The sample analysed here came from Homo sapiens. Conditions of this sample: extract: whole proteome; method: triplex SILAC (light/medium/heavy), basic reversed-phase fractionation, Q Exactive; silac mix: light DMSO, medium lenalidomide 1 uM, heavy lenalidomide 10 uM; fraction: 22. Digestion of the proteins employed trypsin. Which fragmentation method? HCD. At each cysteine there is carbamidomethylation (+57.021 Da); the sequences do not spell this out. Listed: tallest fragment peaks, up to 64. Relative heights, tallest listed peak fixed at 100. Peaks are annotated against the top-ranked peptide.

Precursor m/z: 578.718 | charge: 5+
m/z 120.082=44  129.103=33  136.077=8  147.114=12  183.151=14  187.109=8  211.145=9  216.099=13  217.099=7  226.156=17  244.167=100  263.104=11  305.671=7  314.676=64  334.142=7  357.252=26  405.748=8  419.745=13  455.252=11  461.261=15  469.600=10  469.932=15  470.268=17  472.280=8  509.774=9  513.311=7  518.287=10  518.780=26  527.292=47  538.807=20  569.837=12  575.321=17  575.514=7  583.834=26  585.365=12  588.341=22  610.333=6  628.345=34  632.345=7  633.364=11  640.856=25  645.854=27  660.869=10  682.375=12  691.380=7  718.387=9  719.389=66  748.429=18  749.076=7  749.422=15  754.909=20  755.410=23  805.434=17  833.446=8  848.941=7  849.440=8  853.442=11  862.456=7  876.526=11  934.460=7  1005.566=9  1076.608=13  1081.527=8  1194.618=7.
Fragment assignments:
120.082,F immonium
129.103,y1-H2O+
136.077,Y immonium
147.114,y1+
183.151,int PL-CO
211.145,int PL
216.099,int TN
226.156,y2-H2O+
244.167,y2+
263.104,int FD
305.671,b5-H2O++
314.676,b5++
334.142,int AFD
357.252,y3+
419.745,b7++
455.252,y4-NH3+
461.261,b12+++
470.268,b8++
472.280,y4+
518.287,b9-H2O++
518.780,b9-NH3++
527.292,b9++
538.807,y9++
575.321,b10-NH3++
583.834,b10++
585.365,y5+
588.341,y10++
610.333,b5-H2O+
628.345,b5+
632.345,b11-NH3++
640.856,b11++
645.854,y11++
682.375,b12-H2O++
691.380,b12++
718.387,b13-NH3++
719.389,y12++
748.429,y6+
754.909,y13++
755.410,y13++ iso1
805.434,y14++
848.941,b15-H2O++
849.440,b15-NH3++
853.442,y15-H2O++
862.456,y15++
876.526,y7+
1005.566,y8+
1076.608,y9+
Best hit: LRKDDPLTNLNTAFDVAEKYLDIPK - confident
Modifications: none
Formula: C130H209N33O41
Theoretical neutral mass: 2888.5284 Da
Intensity explained: 86%
From protein: Alpha-actinin-1 (ACTN1, P12814)
Organism: Homo sapiens
Neutral mass: 2888.554 Da
Order not fixed by the main ion series: L1-D5, P6-L7